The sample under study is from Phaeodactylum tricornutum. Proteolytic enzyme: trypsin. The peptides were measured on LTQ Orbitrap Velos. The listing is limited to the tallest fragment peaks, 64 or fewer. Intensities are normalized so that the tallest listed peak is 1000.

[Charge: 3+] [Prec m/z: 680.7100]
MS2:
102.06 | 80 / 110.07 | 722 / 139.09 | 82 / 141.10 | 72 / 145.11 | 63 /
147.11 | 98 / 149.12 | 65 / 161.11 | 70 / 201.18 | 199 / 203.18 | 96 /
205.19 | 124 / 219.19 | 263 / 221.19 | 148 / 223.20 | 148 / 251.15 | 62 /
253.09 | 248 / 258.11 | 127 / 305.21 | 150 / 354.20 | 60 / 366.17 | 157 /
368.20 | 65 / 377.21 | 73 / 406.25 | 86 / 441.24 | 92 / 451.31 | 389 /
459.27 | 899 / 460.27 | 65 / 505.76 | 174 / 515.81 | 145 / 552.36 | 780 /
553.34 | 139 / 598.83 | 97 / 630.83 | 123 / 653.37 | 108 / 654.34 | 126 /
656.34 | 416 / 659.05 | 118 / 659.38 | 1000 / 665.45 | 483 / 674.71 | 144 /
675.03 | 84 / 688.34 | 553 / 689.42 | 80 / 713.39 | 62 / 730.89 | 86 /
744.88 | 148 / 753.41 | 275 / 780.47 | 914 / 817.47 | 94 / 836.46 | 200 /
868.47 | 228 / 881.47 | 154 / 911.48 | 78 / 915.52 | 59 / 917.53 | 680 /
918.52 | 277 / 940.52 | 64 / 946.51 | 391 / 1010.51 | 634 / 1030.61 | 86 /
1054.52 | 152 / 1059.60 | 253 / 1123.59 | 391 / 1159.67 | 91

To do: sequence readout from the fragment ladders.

In neutral form, the 3+ precursor at m/z 680.7100 has a mass of 2039.108 Da.

From the C-terminus, the y series, with water plus one proton (19.018) as its origin:
y1 451.31: +432.29 = K(+304.21)
y2 552.36: +101.05 = T
y3 665.45: +113.09 = L/I
y4 780.47: +115.02 = D
y5 917.53: +137.06 = H
y6 1030.61: +113.08 = L/I
y7 1159.67: +129.06 = E
How far from the last y ion to MH+? 880.45 = a stretch of undetermined residues

Here is the b series, read from the N-terminus and starting from a proton (1.007):
b1 406.25: +405.24 = T with the terminal +304.21
b3 654.34: +248.09 = a gap that may be M(+15.99) + T (this step gives no order)
b4 753.41: +99.07 = V
b5 881.47: +128.06 = Q
b6 1010.51: +129.04 = E
b7 1123.59: +113.08 = L/I

Putting the steps together: (itraq8)-T[248.09]VQELHDLTK(itraq8). This is not a full sequence. L stands for leucine or isoleucine, which have the same mass.

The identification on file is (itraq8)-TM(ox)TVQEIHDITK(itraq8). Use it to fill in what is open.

248.09 Da is M(ox)T, whose residues add up to 248.083.
Its calculated mass is 2039.118 Da, and the precursor gives 2039.108.

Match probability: 99%
Peak identities:
Imm-E	102.06
Imm-H	110.07
int(IH)	251.15
int(HD)	253.09
int(QE)	258.11
int(IHD)	366.17
b1	406.25
y1	451.31
y5++	459.27
y6++	515.81
y2	552.36
b8++	630.83
b3	654.34
precursor-CH4SO+++	659.38
y3	665.45
precursor-H2O+++	674.71
precursor-NH3+++	675.03
b9++	688.34
b10++	744.88
b4	753.41
y4	780.47
b5-CH4SO	817.47
b5	881.47
y5	917.53
b6-CH4SO	946.51
b6	1010.51
y6	1030.61
b7-CH4SO	1059.60
b7	1123.59
y7	1159.67